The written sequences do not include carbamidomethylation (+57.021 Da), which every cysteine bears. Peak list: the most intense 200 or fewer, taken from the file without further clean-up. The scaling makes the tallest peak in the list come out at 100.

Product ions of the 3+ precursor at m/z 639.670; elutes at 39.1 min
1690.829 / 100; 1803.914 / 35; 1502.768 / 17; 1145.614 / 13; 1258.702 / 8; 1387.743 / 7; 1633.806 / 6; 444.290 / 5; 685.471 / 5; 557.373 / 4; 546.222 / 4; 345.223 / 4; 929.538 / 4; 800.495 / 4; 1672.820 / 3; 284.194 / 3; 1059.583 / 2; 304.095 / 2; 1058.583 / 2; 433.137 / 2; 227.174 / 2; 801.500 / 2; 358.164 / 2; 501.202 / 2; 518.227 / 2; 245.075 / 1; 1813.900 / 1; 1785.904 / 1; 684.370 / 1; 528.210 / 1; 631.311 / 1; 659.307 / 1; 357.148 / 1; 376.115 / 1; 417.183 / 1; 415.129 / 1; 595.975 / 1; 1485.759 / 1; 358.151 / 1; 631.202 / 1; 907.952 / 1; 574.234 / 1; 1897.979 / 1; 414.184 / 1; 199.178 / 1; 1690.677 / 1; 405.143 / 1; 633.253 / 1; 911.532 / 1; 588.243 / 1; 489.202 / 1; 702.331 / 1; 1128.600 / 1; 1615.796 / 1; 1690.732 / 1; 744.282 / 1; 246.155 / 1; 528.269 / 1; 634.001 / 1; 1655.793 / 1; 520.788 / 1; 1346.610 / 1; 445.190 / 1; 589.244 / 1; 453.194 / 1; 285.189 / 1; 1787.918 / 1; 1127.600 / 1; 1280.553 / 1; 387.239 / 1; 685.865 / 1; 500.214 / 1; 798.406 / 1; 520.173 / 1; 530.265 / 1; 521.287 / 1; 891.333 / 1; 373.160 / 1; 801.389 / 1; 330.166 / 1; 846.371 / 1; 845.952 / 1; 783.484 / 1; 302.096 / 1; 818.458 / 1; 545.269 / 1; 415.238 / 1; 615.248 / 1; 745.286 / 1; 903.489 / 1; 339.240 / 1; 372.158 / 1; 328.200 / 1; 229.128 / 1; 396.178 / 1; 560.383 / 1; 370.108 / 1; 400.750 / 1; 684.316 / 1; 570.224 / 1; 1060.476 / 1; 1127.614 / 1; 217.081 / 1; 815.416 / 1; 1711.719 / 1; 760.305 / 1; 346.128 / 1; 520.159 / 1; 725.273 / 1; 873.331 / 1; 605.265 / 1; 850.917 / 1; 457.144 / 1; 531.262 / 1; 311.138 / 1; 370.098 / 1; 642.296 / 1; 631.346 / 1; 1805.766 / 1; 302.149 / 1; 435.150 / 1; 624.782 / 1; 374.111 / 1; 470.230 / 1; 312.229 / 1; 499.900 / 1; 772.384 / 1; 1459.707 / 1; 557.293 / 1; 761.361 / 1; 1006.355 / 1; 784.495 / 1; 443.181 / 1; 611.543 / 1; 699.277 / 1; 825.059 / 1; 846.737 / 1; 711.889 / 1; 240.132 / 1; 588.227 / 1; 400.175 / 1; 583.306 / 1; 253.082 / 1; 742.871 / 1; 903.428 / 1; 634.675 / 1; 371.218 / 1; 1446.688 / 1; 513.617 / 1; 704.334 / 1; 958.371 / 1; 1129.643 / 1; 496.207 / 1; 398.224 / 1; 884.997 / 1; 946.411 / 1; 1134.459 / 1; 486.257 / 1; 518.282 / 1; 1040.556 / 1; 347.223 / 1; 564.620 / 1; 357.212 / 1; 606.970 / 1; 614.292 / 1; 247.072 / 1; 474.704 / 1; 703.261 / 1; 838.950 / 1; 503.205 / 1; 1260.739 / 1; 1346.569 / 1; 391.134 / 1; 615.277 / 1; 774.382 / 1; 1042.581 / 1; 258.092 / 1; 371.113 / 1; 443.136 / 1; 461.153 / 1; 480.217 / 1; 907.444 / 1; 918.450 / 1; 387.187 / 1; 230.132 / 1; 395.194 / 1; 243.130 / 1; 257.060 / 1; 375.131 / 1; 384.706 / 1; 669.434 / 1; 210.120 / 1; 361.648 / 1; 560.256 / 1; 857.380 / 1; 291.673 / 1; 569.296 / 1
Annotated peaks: 246.155 = y2 +AR | 345.223 = y3 +V | 444.290 = y4 +V | 557.373 = y5 +L | 685.471 = y6 +K | 800.495 = y7 +D | 400.750 = y7++ | 929.538 = y8 +E | 1058.583 = y9 +E | 1145.614 = y10 +S | 1258.702 = y11 +L | 1387.743 = y12 +E | 1502.768 = y13 +D | 1633.806 = y14 +M | 1690.829 = y15 +G | 1803.914 = y16 +L | 227.174 = b2 +IL | 284.194 = b3 +G | 415.238 = b4 +M | 530.265 = b5 +D | 659.307 = b6 +E | 772.384 = b7 +L | 229.128 = y2-NH3 | 328.200 = y3-NH3 | 911.532 = y8-H2O | 520.788 = y9-H2O++ | 1127.600 = y10-H2O | 1128.600 = y10-NH3 | 685.865 = y12-NH3++ | 1615.796 = y14-H2O | 1672.820 = y15-H2O | 1785.904 = y16-H2O | 199.178 = a2 | 387.239 = a4 | 631.311 = a6 | 634.001 = precursor-NH3+++ | 217.081 = internal SE | 245.075 = internal DE | 304.095 = internal GMD | 312.229 = internal LVV | 330.166 = internal ELS | 357.212 = internal DKL | 376.115 = internal MDE | 433.137 = internal GMDE | 445.190 = internal DELS | 461.153 = internal SEED | 486.257 = internal EDKL | 489.202 = internal MDEL | 521.287 = y9-H2O++ isotope | 801.500 = y7 isotope | 1059.583 = y9 isotope
Call: ILGMDELSEEDKLVVAR, confident, 99%
Molecular formula: C82H141N21O29S; Theoretical neutral mass: 1915.9925 Da; Bond coverage: 15 of 16; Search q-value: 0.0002; Source protein: ATP synthase subunit beta (atpD, Q9A2V9); Residues: 452-468; Cleavage: one end was not made by the enzyme

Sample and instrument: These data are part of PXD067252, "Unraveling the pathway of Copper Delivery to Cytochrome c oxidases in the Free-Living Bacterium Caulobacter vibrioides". Sample: Caulobacter vibrioides NA1000. Conditions of this sample: strain: NA1000; material: whole cells. Proteins were cut into peptides with trypsin. Acquisition instrument: timsTOF Pro.